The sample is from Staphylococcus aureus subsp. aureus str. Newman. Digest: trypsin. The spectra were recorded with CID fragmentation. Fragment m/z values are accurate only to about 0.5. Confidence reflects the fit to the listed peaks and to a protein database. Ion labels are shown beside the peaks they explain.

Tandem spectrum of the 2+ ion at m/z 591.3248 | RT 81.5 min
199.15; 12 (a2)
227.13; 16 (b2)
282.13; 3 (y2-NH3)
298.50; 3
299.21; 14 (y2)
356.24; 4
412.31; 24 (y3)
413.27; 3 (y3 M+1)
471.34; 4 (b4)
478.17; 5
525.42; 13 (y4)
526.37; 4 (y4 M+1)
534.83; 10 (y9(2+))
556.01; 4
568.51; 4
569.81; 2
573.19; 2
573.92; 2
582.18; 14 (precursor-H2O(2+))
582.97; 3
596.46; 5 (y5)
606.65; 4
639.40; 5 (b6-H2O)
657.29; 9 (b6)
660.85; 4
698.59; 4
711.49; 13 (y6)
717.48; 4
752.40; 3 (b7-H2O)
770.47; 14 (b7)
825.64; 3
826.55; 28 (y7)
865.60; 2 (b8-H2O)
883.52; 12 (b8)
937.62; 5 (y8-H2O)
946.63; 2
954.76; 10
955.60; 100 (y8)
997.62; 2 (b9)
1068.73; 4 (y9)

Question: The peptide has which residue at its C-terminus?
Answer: Arginine, symbol R.

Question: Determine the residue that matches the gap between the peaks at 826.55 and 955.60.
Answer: It works out to 129.05, which fits glutamate (E) (residue mass 129.04).

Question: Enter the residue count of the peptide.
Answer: Residues: 10.

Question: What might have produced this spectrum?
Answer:
1. LLEDDALINR[Label:13C(6)15N(4)] (0.99)

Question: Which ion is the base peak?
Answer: The peak at m/z 955.60 is the ion y8, which here means the last 8 residues (EDDALINR), charge 1+.

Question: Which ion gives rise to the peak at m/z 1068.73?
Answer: That's y9 at m/z 1068.73, in other words the last 9 residues (LEDDALINR), charge 1+.